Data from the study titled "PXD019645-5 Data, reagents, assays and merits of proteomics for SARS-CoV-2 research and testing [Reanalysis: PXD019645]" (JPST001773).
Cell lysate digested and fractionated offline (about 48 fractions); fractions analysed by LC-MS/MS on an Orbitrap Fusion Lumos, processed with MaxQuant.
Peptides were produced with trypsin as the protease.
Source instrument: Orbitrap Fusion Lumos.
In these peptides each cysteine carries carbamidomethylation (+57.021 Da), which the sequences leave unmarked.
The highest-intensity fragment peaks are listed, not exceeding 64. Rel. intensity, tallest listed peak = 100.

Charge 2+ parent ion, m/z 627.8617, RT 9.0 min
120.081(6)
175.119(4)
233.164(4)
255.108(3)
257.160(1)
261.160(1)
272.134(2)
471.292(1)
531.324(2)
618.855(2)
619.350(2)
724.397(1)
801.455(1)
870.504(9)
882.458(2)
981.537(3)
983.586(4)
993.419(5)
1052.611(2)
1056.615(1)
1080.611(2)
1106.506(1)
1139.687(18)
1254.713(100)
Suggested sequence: DRLPLESAVVR
Match confidence: 0.99
Next best: nothing close
Formula: C54H95N17O17
Calculated monoisotopic mass: 1253.7092 Da
Precursor error: -0.3 ppm
Matched intensity: 88%
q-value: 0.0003
Measured neutral mass: 1253.709 Da
Residues the ladder does not order: P4-E6, S7-A8
Marked peaks:
y1 175.12
b2-NH3 255.11
y2-NH3 257.16
b2 272.13
y5 531.32
parent-H2O²⁺ 618.86
parent-NH3²⁺ 619.35
b6 724.40
y8 870.50
b8 882.46
b9 981.54
y9 983.59
a10 1052.61
b10 1080.61
y10 1139.69
parent 1254.71